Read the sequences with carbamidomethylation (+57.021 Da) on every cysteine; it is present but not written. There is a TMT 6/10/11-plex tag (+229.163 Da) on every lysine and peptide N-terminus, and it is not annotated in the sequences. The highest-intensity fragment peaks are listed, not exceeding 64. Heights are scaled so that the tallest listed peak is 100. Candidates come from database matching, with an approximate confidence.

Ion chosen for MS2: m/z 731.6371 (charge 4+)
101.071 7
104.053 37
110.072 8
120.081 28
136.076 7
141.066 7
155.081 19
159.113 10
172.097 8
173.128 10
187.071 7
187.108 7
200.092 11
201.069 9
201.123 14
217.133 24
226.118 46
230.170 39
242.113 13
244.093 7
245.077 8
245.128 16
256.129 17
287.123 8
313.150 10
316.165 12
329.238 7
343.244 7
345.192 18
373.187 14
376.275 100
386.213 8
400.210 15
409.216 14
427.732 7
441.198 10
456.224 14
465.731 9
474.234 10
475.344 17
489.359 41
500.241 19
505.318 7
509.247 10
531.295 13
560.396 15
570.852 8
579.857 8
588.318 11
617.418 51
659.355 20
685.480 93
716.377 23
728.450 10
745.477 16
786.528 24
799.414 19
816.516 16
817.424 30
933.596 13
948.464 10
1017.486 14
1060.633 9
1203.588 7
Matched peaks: {"376.275": "y1 +K", "489.359": "y2 +L", "560.396": "y3 +A", "617.418": "y4 +G", "745.477": "y5 +Q", "816.516": "y6 +A", "1060.633": "y8 +PF", "329.238": "b1 +V", "531.295": "b3 +SN[Deamidated]", "588.318": "b4 +G", "659.355": "b5 +A", "716.377": "b6 +G", "817.424": "b7 +T", "948.464": "b8 +M", "728.450": "y5-NH3", "799.414": "b7-H2O", "1017.486": "b9-H2O", "1203.588": "b11-H2O", "159.113": "internal-SV-CO", "173.128": "internal-SL-CO", "187.071": "internal-AD", "187.108": "internal-SV", "201.123": "internal-SL", "217.133": "internal-PF-CO", "244.093": "internal-EN", "245.077": "internal-DE", "245.128": "internal-PF", "316.165": "internal-PFA", "101.071": "imm Q", "104.053": "imm M", "120.081": "imm F", "230.170": "tag ion"}
Rank 1: VSN[Deamidated]GAGTMSVSLVADENPFAQGALK selected as M+1
ID confidence: 0.85
PTMs: deamidation on N3
Chemical formula: C121[13C]8H210N30[15N]2O42S
Theoretical neutral mass: 2921.5210 Da
Cleavages seen: 14 of 24
Protein: Gelsolin (GSN, P06396)
Residues: 303-327
Protein's organism: Homo sapiens
Order taken from the database: S2-N3, S9-N17, P18-F19

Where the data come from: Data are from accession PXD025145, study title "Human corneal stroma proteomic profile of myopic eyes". Species: Homo sapiens. Cross-sectional case-control study comparing the corneal stroma proteome of eyes with low versus high myopia, using lenticules removed during small incision lenticule extraction surgery. Nine eyes per group were pooled into three mixtures per group, labelled with TMT and analysed together in one multiplex split into fractions; key proteins were validated by PRM. Conditions of this sample: run type: fraction series; material: corneal stroma tissue (surgical lenticule); clinical group: myopia; tmt channels: low myopia (3 pools) and high myopia (3 pools); fraction: fraction 8. Enzyme: trypsin. Peptides were fragmented with HCD and the spectra were recorded on Q Exactive.